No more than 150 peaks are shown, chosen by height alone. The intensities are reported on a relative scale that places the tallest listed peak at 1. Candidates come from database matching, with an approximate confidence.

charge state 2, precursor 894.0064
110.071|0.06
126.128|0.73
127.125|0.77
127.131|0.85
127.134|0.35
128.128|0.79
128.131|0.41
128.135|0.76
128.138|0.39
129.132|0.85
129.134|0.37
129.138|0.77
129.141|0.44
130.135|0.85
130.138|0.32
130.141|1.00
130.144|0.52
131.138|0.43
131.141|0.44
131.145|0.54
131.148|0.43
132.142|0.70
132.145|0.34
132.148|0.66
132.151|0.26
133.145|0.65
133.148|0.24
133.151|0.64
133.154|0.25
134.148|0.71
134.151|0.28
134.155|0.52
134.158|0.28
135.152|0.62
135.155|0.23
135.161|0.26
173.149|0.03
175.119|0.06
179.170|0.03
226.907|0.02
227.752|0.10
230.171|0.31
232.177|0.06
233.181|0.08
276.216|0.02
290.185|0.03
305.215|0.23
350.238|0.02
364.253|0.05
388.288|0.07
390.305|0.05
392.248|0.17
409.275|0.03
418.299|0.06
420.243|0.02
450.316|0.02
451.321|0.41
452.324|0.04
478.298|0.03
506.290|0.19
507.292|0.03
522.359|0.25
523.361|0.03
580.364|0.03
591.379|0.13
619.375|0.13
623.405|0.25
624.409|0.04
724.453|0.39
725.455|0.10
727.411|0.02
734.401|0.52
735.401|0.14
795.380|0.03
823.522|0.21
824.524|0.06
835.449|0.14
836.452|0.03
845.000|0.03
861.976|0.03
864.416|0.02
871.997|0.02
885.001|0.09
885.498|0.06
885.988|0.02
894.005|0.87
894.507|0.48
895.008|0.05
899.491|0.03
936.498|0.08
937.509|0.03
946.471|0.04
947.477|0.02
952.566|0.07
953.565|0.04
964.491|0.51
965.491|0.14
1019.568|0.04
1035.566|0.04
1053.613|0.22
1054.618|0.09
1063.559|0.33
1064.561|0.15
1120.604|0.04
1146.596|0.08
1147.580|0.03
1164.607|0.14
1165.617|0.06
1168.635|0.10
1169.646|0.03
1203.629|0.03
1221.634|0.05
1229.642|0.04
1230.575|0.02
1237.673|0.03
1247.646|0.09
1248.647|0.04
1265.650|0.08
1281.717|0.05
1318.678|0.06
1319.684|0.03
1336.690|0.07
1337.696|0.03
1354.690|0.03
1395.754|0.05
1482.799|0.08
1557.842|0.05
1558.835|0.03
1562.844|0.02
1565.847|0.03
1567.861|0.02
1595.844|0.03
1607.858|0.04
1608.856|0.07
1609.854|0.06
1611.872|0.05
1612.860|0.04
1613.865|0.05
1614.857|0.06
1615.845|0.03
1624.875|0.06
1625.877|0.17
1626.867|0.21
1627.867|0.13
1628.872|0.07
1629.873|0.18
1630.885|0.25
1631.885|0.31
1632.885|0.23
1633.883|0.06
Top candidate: (+304.21)-SNLDTEVTTAK(+304.21)
Confidence: 0.99
Other candidates: none
Molecular formula: C64[13C]14H133N15[15N]4O27
Monoisotopic mass: 1785.9969 Da
Precursor error: +0.7 ppm
Matched intensity: 87%
Bonds covered: 10 of 10
Observed mass: 1785.998 Da
Order taken from the database: none
Labelled peaks:
| m/z | ion |
|---|---|
| 126.128 | reporter |
| 127.125 | reporter |
| 127.131 | reporter |
| 127.134 | reporter |
| 128.128 | reporter |
| 128.131 | reporter |
| 128.135 | reporter |
| 128.138 | reporter |
| 129.132 | reporter |
| 129.134 | reporter |
| 129.138 | reporter |
| 129.141 | reporter |
| 130.135 | reporter |
| 130.138 | reporter |
| 130.141 | reporter |
| 130.144 | reporter |
| 131.138 | reporter |
| 131.141 | reporter |
| 131.145 | reporter |
| 131.148 | reporter |
| 132.142 | reporter |
| 132.145 | reporter |
| 132.148 | reporter |
| 132.151 | reporter |
| 133.145 | reporter |
| 133.148 | reporter |
| 133.151 | reporter |
| 133.154 | reporter |
| 134.148 | reporter |
| 134.151 | reporter |
| 134.155 | reporter |
| 134.158 | reporter |
| 135.152 | reporter |
| 135.155 | reporter |
| 135.161 | reporter |
| 305.215 | whole tag |
| 364.253 | a1 |
| 392.248 | b1 |
| 451.321 | y1 |
| 452.324 | y1 M+1 |
| 478.298 | a2 |
| 506.290 | b2 |
| 507.292 | b2 M+1 |
| 522.359 | y2 |
| 523.361 | y2 M+1 |
| 591.379 | a3 |
| 619.375 | b3 |
| 623.405 | y3 |
| 624.409 | y3 M+1 |
| 724.453 | y4 |
| 725.455 | y4 M+1 |
| 734.401 | b4 |
| 735.401 | b4 M+1 |
| 823.522 | y5 |
| 824.524 | y5 M+1 |
| 835.449 | b5 |
| 836.452 | b5 M+1 |
| 885.001 | precursor-H2O 2+ |
| 885.498 | precursor-H2O 2+ M+1 |
| 894.005 | precursor 2+ |
| 894.507 | precursor 2+ M+1 |
| 895.008 | precursor 2+ M+2 |
| 936.498 | a6 |
| 937.509 | a6 M+1 |
| 952.566 | y6 |
| 953.565 | y6 M+1 |
| 964.491 | b6 |
| 965.491 | b6 M+1 |
| 1035.566 | a7 |
| 1053.613 | y7 |
| 1054.618 | y7 M+1 |
| 1063.559 | b7 |
| 1064.561 | b7 M+1 |
| 1146.596 | b8-H2O |
| 1147.580 | b8-NH3 |
| 1164.607 | b8 |
| 1165.617 | b8 M+1 |
| 1168.635 | y8 |
| 1169.646 | y8 M+1 |
| 1247.646 | b9-H2O |
| 1248.647 | b9-H2O M+1 |
| 1265.650 | b9 |
| 1281.717 | y9 |
| 1318.678 | b10-H2O |
| 1319.684 | b10-H2O M+1 |
| 1336.690 | b10 |
| 1337.696 | b10 M+1 |
| 1395.754 | y10 |

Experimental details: The sample originates from Homo sapiens. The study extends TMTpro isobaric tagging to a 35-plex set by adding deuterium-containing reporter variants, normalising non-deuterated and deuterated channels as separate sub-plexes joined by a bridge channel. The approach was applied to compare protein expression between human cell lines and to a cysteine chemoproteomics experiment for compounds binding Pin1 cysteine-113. Sample conditions: material: cells. Protease for the digest: trypsin. The method of fragmentation was HCD.